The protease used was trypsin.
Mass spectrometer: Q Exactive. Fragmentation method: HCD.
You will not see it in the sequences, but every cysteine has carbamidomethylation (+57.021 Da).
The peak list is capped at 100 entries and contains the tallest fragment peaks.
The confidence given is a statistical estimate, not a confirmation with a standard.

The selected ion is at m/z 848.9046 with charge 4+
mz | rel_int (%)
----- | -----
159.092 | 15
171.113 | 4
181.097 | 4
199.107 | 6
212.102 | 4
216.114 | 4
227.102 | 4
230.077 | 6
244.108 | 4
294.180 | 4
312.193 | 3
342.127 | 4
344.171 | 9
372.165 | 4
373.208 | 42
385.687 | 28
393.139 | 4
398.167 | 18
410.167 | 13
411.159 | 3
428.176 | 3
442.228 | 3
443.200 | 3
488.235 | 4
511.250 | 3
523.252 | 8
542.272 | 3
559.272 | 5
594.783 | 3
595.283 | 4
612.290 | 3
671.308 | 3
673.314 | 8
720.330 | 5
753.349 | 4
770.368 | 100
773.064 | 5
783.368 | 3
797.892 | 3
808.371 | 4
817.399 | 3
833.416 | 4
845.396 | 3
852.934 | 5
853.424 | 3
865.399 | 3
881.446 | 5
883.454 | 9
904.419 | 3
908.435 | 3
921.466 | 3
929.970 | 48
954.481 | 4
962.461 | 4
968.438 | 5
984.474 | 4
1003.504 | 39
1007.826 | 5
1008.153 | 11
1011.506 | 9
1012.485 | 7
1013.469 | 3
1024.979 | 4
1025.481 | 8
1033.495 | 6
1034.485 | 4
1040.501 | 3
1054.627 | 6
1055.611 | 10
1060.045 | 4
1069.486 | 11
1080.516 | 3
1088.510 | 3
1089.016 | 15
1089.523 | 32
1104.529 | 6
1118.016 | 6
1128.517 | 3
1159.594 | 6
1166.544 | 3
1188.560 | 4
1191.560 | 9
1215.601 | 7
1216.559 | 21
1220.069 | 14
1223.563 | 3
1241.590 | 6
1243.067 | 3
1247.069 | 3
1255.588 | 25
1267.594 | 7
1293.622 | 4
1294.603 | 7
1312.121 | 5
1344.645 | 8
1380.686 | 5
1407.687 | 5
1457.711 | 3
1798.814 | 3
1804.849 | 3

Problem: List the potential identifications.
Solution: GAGWAVEHGFGFPEDLQHIEGFGALPNADPEK (0.99)

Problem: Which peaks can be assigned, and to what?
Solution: Imm-W at 159.092; AV internal at 171.113; PE-CO internal at 199.107; PN internal at 212.102; GW-CO internal at 216.114; PE internal at 227.102; GW internal at 244.108; PED internal at 342.127; a4 at 344.171; b4 at 372.165; y3 at 373.208; y7++ at 385.687; PNAD internal at 398.167; y8++ at 442.228; b5 at 443.200; y4 at 488.235; b6 at 542.272; y5 at 559.272; b7 at 671.308; y6 at 673.314; PEDLQH internal at 720.330; y7-NH3 at 753.349; y7 at 770.368; y15++ at 797.892; b8 at 808.371; y16-H2O++ at 852.934; y16-NH3++ at 853.424; b9 at 865.399; y8 at 883.454; y9 at 954.481; b18++ at 968.438; y28+++ at 1007.826; y28+++ isotope at 1008.153; y10 at 1011.506; b19++ at 1024.979; b19++ isotope at 1025.481; y19++ at 1040.501; b11 at 1069.486; b20-H2O++ at 1080.516; y20++ at 1089.016; b20++ at 1089.523; b21++ at 1118.016; a12 at 1188.560; b22++ at 1191.560; y12 at 1215.601; b12 at 1216.559; b23++ at 1220.069; b24-NH3++ at 1247.069; b24++ at 1255.588; b25++ at 1312.121; y13 at 1344.645; y14 at 1457.711; b17 at 1798.814
Apparently also in the isolation window: DNPTIFPGPQVLYAWNEEAKEK, charge 3, m/z 849.42; its peaks: b2 at 230.077; b4 at 428.176; y8 at 1033.495; y9 at 1104.529; y10 at 1267.594; y11 at 1380.686